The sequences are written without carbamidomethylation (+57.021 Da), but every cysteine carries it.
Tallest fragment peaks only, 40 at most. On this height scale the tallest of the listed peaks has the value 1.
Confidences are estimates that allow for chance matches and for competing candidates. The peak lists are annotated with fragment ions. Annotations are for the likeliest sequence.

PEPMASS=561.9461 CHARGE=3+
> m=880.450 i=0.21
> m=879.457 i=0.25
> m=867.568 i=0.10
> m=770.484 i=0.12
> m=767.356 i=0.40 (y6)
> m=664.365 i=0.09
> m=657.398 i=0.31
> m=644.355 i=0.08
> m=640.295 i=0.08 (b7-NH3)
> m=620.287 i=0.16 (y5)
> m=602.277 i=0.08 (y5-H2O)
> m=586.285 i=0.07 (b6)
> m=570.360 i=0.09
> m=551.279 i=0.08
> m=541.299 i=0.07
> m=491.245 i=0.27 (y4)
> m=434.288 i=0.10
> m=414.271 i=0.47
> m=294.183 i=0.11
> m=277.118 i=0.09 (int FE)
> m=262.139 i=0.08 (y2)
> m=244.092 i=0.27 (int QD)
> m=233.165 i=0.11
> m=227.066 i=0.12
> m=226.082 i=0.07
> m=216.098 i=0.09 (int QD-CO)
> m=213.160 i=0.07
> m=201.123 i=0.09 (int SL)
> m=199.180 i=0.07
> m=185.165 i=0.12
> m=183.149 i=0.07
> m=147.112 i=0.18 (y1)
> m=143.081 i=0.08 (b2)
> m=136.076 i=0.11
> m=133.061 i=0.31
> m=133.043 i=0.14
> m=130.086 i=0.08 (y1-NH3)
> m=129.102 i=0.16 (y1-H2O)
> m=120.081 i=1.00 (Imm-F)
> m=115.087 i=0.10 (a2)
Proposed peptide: AANSLEAFIFETQDK
P(correct): 99%
Elemental formula: C75H114N18O26; Precursor error: +0.8 ppm; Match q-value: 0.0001; Protein: Hypoxia up-regulated protein 1 (HYOU1, Q9Y4L1); Residues: 739-753; Stretches of unproven order: N3-E6, A7-I9, T12-Q13

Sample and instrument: The sample analysed here came from Homo sapiens. Recorded for this sample: strain: HEK293T; material: cell lysate; extract: anti-FLAG immunoprecipitate, 3×FLAG peptide eluate; time: 48 h after transfection. The digesting enzyme was trypsin. Spectra were recorded on Q Exactive HF using HCD fragmentation.